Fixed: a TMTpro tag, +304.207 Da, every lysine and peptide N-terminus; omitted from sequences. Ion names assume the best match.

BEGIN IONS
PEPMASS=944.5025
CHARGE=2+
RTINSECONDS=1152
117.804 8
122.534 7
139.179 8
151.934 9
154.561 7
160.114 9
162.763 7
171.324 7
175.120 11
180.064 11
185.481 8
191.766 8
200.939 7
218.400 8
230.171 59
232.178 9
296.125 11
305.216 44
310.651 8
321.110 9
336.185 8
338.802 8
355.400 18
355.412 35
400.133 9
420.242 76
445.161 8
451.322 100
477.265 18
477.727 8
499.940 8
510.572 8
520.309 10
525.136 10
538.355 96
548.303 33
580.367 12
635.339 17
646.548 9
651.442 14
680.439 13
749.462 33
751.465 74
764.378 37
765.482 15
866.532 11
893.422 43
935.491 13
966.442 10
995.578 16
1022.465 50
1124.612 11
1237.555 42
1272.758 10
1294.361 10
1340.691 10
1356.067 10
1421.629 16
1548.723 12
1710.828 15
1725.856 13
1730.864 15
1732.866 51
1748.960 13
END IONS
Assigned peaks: {"305.216": "cleaved tag", "420.242": "b1", "451.322": "y1", "477.265": "b2", "520.309": "a3", "538.355": "y2", "548.303": "b3", "635.339": "b4", "651.442": "y3", "764.378": "b5", "765.482": "y4", "866.532": "y5", "893.422": "b6", "935.491": "parent-H2O^2", "995.578": "y6", "1022.465": "b7", "1124.612": "y7", "1237.555": "b9", "1340.691": "y9"}
Matches:
#1 DGASEEETNLSK - 99%
Elemental formula: C66[13C]14H132N16[15N]4O31; Explained intensity: 50%; Backbone bonds with an ion: 11 of 11; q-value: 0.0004; Organism: Mus musculus; Neutral mass: 1886.990 Da; Order not fixed by the main ion series: none

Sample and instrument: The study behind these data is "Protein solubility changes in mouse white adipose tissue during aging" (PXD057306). Species sampled: Mus musculus. Sample details: run type: fraction series; material: white adipose tissue; fraction: basic pH reverse phase fraction 12. The proteins were cleaved with trypsin. Instrument and fragmentation method: Q Exactive HF, HCD.